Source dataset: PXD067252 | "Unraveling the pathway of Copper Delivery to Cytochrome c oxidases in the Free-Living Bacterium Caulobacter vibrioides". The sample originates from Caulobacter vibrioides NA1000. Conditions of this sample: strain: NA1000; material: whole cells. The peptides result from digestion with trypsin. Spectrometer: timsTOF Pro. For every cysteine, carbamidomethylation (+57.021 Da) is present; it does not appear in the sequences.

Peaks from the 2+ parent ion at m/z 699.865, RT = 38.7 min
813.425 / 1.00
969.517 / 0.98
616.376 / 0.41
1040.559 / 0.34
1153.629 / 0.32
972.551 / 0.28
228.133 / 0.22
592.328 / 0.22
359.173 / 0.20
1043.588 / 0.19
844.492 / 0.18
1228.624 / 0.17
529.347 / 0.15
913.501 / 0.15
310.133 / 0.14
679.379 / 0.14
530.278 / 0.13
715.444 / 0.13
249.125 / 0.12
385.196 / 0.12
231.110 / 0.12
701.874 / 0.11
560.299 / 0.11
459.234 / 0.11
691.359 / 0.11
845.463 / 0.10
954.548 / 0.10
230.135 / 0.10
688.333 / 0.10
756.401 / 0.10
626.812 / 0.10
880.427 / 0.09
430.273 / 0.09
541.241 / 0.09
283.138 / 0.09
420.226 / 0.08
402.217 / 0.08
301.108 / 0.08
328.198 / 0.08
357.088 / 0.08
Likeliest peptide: GLGMAGVGYYAALR
Probability: 99%
Matched intensity: 43%
Bond coverage: 7 of 13
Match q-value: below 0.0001
Protein: YjgP/YjgQ family membrane permease (CCNA_01213, A0A0H3C5Z4)
Organism: Caulobacter vibrioides
Neutral mass: 1397.715 Da
Fragment assignments:
y7	813.43
y9	969.52
y10	1040.56
b3	228.13
b4	359.17
y12	1228.62
precursor-17(2+)	691.36
y6	756.40
y4	430.27